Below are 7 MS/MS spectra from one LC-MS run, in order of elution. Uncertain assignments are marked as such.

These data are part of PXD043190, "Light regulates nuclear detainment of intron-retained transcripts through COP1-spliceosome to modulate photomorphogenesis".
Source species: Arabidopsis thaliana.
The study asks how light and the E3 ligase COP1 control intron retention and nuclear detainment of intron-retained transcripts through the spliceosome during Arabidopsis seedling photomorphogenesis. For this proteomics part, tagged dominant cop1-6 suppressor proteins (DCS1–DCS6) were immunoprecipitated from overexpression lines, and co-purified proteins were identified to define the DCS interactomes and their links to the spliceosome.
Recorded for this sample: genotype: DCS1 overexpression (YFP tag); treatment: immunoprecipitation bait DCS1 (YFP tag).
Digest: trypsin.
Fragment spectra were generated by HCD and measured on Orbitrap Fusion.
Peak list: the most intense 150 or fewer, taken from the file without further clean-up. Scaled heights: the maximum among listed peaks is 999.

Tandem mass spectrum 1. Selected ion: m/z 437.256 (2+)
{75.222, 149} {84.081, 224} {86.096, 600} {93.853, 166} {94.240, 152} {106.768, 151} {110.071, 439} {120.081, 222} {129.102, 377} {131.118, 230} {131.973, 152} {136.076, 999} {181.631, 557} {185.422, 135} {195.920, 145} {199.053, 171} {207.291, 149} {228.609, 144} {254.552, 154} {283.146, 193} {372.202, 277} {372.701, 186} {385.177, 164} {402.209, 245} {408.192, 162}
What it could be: none found

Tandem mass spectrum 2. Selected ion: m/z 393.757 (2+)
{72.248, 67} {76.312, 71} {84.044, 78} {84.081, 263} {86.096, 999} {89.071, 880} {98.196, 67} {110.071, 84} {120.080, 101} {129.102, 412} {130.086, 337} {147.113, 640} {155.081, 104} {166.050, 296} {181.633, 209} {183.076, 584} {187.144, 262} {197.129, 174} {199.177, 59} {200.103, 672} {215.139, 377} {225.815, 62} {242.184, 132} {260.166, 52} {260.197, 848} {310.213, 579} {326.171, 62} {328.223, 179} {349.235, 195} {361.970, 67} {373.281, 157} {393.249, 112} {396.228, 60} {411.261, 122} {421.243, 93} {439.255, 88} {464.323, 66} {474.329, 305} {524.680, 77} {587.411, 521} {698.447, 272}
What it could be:
- AQLTILK - 0.90
Modified residues: none | Cleavages seen: 5 of 6 | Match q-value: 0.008 | Order not shown by the fragments: A1-Q2
Peak labels:
| m/z | ion |
|---|---|
| 84.044 | Q-NH3 immonium |
| 84.081 | K-NH3 immonium |
| 86.096 | L/I immonium |
| 129.102 | y1-H2O |
| 130.086 | y1-NH3 |
| 147.113 | y1 |
| 183.076 | b2-NH3 |
| 187.144 | internal LT-CO |
| 197.129 | internal LT-H2O |
| 200.103 | b2 |
| 215.139 | internal LT |
| 242.184 | y2-H2O |
| 260.197 | y2 |
| 310.213 | internal LTI-H2O |
| 328.223 | internal LTI |
| 349.235 | y6-H2O^2 |
| 373.281 | y3 |
| 396.228 | b4-H2O |
| 474.329 | y4 |
| 587.411 | y5 |
| 698.447 | y6-NH3 |

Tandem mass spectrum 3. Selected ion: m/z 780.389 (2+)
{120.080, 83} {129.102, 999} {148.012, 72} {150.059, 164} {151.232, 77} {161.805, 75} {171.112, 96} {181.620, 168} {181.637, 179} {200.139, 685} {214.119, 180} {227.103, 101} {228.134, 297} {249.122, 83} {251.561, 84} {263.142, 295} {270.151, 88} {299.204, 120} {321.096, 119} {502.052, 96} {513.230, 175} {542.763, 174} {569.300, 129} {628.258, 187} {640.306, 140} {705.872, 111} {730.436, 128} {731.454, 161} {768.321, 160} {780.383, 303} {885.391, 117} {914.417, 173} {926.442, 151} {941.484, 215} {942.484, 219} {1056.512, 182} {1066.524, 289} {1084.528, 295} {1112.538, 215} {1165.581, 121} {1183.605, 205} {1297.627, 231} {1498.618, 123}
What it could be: no reliable match

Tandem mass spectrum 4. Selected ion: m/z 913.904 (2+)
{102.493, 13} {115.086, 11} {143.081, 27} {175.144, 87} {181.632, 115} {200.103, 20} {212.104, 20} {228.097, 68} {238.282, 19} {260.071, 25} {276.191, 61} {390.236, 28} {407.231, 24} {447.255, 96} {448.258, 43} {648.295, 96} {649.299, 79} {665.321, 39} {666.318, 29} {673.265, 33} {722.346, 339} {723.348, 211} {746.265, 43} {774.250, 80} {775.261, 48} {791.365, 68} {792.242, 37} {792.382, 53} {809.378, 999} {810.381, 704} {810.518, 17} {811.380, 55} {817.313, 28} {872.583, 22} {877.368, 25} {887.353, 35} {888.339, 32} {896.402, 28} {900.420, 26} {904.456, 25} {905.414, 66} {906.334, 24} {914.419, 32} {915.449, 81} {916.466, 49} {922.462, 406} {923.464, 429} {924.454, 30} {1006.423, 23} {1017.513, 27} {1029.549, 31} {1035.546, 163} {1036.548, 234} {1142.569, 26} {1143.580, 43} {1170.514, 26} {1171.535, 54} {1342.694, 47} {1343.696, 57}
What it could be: unknown

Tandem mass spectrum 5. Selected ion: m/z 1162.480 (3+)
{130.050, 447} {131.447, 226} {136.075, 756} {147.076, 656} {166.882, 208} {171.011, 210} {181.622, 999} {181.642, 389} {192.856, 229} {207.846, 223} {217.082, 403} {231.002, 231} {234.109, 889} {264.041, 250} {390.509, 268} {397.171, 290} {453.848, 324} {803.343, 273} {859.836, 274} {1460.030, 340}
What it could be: no confident match

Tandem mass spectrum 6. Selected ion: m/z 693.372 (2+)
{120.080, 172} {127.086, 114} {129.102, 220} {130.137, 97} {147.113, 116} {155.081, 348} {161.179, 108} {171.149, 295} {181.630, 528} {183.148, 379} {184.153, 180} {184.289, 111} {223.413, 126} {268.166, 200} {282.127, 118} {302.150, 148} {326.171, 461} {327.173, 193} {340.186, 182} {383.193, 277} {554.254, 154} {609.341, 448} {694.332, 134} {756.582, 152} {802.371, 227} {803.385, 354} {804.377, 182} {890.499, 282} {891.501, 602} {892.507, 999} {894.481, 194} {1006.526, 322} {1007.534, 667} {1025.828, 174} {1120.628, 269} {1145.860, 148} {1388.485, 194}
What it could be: unassigned

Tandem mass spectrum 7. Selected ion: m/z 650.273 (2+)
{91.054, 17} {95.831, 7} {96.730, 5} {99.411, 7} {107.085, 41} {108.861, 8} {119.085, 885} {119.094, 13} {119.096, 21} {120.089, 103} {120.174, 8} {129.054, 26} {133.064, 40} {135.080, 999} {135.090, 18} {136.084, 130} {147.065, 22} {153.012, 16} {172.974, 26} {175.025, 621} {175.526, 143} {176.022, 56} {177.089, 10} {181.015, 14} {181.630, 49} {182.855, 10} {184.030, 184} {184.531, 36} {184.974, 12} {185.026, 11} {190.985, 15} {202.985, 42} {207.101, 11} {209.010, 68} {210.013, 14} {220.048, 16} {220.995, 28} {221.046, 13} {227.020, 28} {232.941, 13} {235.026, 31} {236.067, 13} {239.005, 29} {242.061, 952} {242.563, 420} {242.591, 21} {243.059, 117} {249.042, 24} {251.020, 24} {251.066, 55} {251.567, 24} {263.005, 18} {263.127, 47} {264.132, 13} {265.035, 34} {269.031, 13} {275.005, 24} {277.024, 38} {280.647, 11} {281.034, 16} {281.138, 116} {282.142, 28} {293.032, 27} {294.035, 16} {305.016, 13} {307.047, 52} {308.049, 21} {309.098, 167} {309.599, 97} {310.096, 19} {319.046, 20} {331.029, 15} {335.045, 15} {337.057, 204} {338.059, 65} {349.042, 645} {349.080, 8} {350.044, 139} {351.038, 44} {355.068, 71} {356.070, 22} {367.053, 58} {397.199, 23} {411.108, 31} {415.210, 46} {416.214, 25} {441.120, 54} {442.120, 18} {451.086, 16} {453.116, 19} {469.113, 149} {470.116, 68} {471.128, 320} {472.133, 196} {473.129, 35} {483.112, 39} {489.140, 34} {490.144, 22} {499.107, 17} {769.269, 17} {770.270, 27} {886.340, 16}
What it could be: no reliable match